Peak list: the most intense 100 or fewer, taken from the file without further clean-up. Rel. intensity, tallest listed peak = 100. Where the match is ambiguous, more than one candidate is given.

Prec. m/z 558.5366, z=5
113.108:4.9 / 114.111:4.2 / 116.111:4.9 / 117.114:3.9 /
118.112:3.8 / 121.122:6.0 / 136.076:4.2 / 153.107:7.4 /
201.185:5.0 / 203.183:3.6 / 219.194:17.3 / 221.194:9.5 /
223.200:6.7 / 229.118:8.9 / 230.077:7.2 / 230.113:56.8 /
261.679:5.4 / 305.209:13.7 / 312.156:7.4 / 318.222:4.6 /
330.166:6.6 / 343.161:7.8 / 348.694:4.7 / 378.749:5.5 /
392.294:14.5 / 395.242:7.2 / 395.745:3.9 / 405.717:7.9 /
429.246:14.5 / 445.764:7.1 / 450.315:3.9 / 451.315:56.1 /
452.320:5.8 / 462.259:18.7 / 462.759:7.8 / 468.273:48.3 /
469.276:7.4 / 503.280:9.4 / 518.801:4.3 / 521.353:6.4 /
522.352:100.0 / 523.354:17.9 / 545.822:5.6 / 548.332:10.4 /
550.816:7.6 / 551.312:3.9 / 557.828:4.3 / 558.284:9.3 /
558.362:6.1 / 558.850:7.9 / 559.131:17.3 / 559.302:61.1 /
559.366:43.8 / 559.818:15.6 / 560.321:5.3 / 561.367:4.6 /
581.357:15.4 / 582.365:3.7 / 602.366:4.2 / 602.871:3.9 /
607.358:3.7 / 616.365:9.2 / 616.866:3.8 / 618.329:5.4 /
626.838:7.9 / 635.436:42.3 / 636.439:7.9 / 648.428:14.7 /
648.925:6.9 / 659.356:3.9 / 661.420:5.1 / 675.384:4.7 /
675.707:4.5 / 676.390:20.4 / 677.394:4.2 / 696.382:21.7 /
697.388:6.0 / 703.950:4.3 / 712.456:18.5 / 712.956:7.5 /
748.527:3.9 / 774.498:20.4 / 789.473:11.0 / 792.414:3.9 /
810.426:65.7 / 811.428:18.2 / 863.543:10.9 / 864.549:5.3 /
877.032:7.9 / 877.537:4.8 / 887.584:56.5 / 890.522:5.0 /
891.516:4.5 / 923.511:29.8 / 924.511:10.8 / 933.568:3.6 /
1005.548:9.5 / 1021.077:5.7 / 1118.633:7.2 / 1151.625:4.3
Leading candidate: [iTRAQ8plex]-YIDNLLDTIQK[iTRAQ8plex]DLLAK[iTRAQ8plex] 99%
Mods: an iTRAQ 8-plex tag on the N-terminus, an iTRAQ 8-plex tag on K11 and an iTRAQ 8-plex tag on K16
Chemical formula: C106[13C]21H214N29[15N]3O36
Monoisotopic mass: 2787.6514 Da
Error: -1.7 ppm
Share of listed intensity explained: 57%
Bonds covered: 14 of 15
Protein match: ATP synthase subunit b', chloroplastic (atpF2, A0T0E8)
Species: Phaeodactylum tricornutum
Neutral mass: 2787.647 Da
Peak annotations: 451.32 (y_1), 522.35 (y_2), 261.68 (y_2^2), 635.44 (y_3), 318.22 (y_3^2), 748.53 (y_4), 863.54 (y_5), 648.43 (y_6^2), 712.46 (y_7^2), 877.03 (y_10^2), 933.57 (y_11^2), 468.27 (b_1), 581.36 (b_2), 696.38 (b_3), 810.43 (b_4), 923.51 (b_5), 1151.63 (b_7), 1021.08 (b_12^2), 703.95 (y_7-NH3^2), 792.41 (b_4-H2O), 229.12 (internal ID), 230.08 (internal DN), 312.16 (internal LDT-H2O), 330.17 (internal LDT), 343.16 (internal IDN), 548.33 (internal K[iTRAQ8plex]D), 561.37 (internal QK[iTRAQ8plex]), 661.42 (internal K[iTRAQ8plex]DL), 676.39 (internal QK[iTRAQ8plex]D), 774.50 (internal K[iTRAQ8plex]DLL), 789.47 (internal IQK[iTRAQ8plex]D), 136.08 (Y immonium), 305.21 (intact tag), 113.11 (tag reporter), 114.11 (tag reporter), 116.11 (tag reporter), 117.11 (tag reporter), 118.11 (tag reporter), 121.12 (tag reporter), 452.32 (y_1 iso1), 469.28 (b_1 iso1), 523.35 (y_2 iso1), 582.37 (b_2 iso1), 636.44 (y_3 iso1), 648.93 (y_6^2 iso1), 677.39 (internal QK[iTRAQ8plex]D iso1), 697.39 (b_3 iso1), 712.96 (y_7^2 iso1), 811.43 (b_4 iso1), 864.55 (y_5 iso1), 877.54 (y_10^2 iso1), 924.51 (b_5 iso1)

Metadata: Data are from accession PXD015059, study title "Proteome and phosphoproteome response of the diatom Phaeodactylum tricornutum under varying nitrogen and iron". Derived from Phaeodactylum tricornutum. Sample details: material: cells. The protease here was trypsin. Note that the instrument was LTQ Orbitrap Velos.